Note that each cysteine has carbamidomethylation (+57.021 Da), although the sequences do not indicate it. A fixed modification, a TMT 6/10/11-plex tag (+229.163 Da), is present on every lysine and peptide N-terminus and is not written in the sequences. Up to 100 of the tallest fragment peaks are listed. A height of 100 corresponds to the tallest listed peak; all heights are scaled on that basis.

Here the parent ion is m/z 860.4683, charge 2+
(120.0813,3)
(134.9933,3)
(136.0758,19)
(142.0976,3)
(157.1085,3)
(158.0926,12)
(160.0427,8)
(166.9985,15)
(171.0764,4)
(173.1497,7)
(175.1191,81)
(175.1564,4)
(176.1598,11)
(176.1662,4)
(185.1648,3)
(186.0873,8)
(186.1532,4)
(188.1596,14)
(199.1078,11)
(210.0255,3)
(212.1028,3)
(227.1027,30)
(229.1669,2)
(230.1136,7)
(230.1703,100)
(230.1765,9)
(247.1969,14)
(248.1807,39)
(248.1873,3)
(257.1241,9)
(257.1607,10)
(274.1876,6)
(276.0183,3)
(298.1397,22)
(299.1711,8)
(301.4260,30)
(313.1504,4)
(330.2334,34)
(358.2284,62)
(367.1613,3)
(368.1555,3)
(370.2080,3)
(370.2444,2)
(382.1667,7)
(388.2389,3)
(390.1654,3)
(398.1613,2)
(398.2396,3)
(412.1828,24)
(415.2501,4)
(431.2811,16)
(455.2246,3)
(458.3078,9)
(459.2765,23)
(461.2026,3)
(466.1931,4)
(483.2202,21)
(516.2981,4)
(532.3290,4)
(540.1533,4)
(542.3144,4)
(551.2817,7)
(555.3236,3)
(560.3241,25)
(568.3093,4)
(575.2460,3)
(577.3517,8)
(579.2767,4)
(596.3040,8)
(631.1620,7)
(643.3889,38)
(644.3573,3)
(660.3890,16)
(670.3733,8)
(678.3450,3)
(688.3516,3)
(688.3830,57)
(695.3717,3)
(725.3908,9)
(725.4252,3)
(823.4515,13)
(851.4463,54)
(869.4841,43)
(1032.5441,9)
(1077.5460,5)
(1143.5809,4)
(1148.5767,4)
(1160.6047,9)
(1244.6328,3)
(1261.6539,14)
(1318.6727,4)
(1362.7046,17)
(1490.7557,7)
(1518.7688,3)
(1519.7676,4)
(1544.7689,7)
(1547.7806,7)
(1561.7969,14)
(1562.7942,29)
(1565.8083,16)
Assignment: QTTQYPEANALVR [very strong]
Mods: only the fixed ones
Calculated monoisotopic mass: 1718.9154 Da
Matched intensity: 70%
Stretches of unproven order: P6-E7, A10-L11
Interpreted peaks:
y1 175.1191
y2 274.1876
y4 458.3078
y6 643.3889
y8 869.4841
y9 1032.5441
y10 1160.6047
y11 1261.6539
y12 1362.7046
b1 358.2284
b2 459.2765
b3 560.3241
b4 688.3830
b5 851.4463
b7 1077.5460
b8 1148.5767
y1-H2O 157.1085
y1-NH3 158.0926
y2-NH3 257.1607
y3-NH3 370.2444
y5-NH3 555.3236
y10-NH3 1143.5809
b3-H2O 542.3144
b4-H2O 670.3733
a1 330.2334
a2 431.2811
a3 532.3290
a4 660.3890
a5 823.4515
internal AN 186.0873
internal PE-CO 199.1078
internal TQ-H2O 212.1028
internal PE 227.1027
internal TQ 230.1136
internal ANA 257.1241
internal PEA 298.1397
internal NAL 299.1711
internal ANAL 370.2080
internal YPE 390.1654
internal NALV 398.2396
internal PEAN 412.1828
internal YPEA 461.2026
internal PEANA 483.2202
internal PEANAL 596.3040
imm(Y) 136.0758
tag ion 230.1703

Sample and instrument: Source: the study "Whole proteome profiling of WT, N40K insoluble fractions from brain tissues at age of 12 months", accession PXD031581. The sample was sourced from Mus musculus. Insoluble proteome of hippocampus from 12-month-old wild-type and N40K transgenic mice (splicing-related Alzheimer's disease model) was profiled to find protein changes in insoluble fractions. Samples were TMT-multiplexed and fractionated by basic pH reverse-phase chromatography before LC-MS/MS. Enzymatic digestion was performed using trypsin. Measured on Q Exactive HF (HCD).